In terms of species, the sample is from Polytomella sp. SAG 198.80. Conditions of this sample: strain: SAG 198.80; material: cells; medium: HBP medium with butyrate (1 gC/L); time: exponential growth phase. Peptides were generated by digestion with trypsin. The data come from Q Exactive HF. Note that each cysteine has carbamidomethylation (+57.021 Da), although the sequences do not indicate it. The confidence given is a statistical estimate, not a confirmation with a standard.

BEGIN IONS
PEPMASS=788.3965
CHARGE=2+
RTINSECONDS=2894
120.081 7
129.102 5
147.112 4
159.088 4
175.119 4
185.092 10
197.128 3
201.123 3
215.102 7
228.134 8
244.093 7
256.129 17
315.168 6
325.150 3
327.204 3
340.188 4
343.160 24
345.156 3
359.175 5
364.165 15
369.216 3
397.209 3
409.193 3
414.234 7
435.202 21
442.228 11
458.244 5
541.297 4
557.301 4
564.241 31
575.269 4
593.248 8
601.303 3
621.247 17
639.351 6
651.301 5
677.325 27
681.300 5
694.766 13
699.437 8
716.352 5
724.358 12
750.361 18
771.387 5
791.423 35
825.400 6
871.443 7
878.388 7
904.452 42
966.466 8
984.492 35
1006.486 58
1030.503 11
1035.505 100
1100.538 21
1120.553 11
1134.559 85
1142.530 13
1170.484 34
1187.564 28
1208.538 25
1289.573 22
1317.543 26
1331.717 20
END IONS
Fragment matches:
147.112 y1
364.165 y3
435.202 y4
564.241 y5
677.325 y6
904.452 y8
1134.559 y10
215.102 b2
343.160 b4
442.228 b5
541.297 b6
129.102 y1-H2O
325.150 b4-H2O
315.168 a4
414.234 a5
228.134 internal AGV
244.093 internal N(deam)AG
327.204 internal AGVV
345.156 internal VMN
359.175 internal MNL
458.244 internal VMNL
Match: VN(deam)AGVVMNLIEACGK (high)
Mods: deamidation on N2
Precursor error: -0.8 ppm
Cleavages seen: 10 of 14
Observed mass: 1574.778 Da